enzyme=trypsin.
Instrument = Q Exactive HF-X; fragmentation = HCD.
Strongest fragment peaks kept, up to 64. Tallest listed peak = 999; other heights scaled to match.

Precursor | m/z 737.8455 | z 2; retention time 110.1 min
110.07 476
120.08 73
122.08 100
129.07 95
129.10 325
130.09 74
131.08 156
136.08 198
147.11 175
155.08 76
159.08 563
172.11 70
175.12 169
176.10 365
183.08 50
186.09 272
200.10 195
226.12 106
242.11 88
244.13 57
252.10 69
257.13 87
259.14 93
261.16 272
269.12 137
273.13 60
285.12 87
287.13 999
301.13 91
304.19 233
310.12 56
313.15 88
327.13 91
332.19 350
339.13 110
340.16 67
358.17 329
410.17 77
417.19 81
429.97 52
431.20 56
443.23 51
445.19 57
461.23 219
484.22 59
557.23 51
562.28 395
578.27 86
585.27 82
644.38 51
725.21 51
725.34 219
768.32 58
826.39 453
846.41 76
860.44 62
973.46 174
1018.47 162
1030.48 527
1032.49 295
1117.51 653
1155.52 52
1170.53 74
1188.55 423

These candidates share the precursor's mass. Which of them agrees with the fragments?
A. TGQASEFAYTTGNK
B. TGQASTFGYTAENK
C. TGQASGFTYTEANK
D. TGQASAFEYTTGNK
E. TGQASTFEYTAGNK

TGQASGFTYTEANK, candidate C.

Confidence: 99%
Annotated peaks:
y1 147.11
y2 261.16
y3 332.19
y4 461.23
y5 562.28
y6 725.34
y7 826.39
y8 973.46
y9 1030.48
y10 1117.51
y11 1188.55
b2 159.08
b3 287.13
b4 358.17
y1-H2O 129.10
y1-NH3 130.09
y2-NH3 244.13
y4-H2O 443.23
y11-H2O 1170.53
b3-H2O 269.12
b4-H2O 340.16
b6-H2O 484.22
a2 131.08
a3 259.14
QA-CO internal 172.11
GQ internal 186.09
QA internal 200.10
GQA internal 257.13
immonium F 120.08
immonium Y 136.08